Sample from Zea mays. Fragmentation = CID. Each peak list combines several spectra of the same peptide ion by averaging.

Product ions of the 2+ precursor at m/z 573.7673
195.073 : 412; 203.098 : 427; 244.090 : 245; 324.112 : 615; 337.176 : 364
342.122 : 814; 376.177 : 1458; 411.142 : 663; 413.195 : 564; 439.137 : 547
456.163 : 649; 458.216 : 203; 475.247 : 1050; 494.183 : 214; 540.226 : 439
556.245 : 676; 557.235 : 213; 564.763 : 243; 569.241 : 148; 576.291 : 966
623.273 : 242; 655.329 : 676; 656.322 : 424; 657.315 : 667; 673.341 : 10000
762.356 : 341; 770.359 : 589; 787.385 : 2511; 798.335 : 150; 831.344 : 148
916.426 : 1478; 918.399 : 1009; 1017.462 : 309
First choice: ETENPTVDNK [secure]
Modified residues: none
Elemental formula: C46H75N13O21
Theoretical neutral mass: 1145.5200 Da
Explained intensity: 78%
Backbone bonds with an ion: 7 of 9
Stretches of unproven order: D8-K10
Assigned peaks:
m/z 673.341: y6
m/z 787.385: y7
m/z 916.426: y8
m/z 376.177: y3
m/z 475.247: y4
m/z 576.291: y5
m/z 342.122: b3-H2O
m/z 655.329: y6-H2O
m/z 456.163: b4-H2O
m/z 770.359: y7-NH3
m/z 413.195: int(PTVD)
m/z 203.098: a2
m/z 656.322: y6-NH3
m/z 337.176: y6++
m/z 1017.462: y9
m/z 244.090: int(EN)
m/z 564.763: prec-H2O++
m/z 458.216: y4-NH3